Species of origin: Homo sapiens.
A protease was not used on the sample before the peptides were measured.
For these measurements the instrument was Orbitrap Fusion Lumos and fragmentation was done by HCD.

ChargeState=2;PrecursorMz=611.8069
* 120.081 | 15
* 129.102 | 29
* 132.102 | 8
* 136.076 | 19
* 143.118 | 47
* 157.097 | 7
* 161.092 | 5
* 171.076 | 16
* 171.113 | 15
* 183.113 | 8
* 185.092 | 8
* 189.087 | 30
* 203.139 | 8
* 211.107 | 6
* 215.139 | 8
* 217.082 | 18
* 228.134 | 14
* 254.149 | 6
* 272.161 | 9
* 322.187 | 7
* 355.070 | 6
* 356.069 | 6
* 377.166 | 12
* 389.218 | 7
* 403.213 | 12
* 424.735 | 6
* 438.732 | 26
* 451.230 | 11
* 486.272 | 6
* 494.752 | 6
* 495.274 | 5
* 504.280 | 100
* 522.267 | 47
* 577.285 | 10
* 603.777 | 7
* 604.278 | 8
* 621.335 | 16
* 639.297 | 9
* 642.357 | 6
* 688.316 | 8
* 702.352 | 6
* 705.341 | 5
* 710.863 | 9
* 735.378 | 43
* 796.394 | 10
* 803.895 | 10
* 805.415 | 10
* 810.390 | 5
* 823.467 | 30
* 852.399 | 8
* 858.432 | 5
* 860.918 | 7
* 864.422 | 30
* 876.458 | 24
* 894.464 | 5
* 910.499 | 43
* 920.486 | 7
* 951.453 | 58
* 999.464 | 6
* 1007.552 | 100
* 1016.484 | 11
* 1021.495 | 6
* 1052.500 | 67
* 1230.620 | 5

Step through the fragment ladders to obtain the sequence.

The precursor is at m/z 611.8069, its charge is 2+, and its neutral mass is 1221.599 Da.

y ions: C-terminus first, starting mass water plus a proton (19.018):
y2 322.187: +303.169 = a gap that fits F + R (order open)
y3 451.230: +129.043 = E
y4 522.267: +71.037 = A
y5 621.335: +99.068 = V
y6 735.378: +114.043 = N
y7 864.422: +129.044 = E
y8 951.453: +87.031 = S
y9 1052.500: +101.047 = T
How far from the last y ion to MH+? 170.11 = a gap that fits A + V, or G + L/I (order open)

b ions read from the N-terminal end; the starting point is a proton (1.007):
b2 171.113: +170.106 = a gap that fits A + V, or G + L/I (order open)
b3 272.161: +101.048 = T

These singly charged ions give only part of the sequence: [170.106]TSENVAE[303.169].

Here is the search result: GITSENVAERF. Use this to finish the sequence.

Gap 170.106 -> GI (170.106)
Gap 303.169 -> RF (303.170)
Calculated mass 1221.599 Da; observed 1221.599 Da.

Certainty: 99%
What each peak is: 120.081 = imm(F) | 143.118 = a2+ | 171.113 = b2+ | 254.149 = b3-H2O+ | 272.161 = b3+ | 322.187 = y2+ | 451.230 = y3+ | 522.267 = y4+ | 621.335 = y5+ | 735.378 = y6+ | 864.422 = y7+ | 951.453 = y8+ | 1052.500 = y9+
Another precursor seems to contribute: LNADQRNGFIQSLKDD [z=3] - 228.134 = b2+ | 377.166 = y3+ | 577.285 = y5+ | 705.341 = y6+ | 1016.484 = b9+